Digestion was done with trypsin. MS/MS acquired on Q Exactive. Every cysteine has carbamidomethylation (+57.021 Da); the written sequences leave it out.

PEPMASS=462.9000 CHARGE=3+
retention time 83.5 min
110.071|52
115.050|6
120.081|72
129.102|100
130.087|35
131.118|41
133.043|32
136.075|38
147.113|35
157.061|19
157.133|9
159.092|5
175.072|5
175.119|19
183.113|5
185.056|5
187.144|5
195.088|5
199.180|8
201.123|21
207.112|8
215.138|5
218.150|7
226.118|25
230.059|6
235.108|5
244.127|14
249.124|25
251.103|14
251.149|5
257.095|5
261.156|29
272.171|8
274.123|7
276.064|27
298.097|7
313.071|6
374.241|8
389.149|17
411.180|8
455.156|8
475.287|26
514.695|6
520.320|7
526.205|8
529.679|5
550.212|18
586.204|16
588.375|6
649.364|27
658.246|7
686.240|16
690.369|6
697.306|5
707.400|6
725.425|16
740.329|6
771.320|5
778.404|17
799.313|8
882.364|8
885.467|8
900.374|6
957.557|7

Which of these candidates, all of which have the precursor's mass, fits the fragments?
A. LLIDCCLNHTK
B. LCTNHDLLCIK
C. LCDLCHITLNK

C, peptide LCDLCHITLNK.

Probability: 99%
Fragment matches: 110.07 [imm(H)], 129.10 [y1-H2O+], 130.09 [y1-NH3+], 133.04 [imm(C(cam))], 147.11 [y1+], 244.13 [y2-NH3+], 261.16 [y2+], 274.12 [b2+], 374.24 [y3+], 389.15 [b3+], 411.18 [int(LCH)], 475.29 [y4+], 526.21 [int(DLCH)], 588.38 [y5+], 725.43 [y6+], 799.31 [b6+], 885.47 [y7+]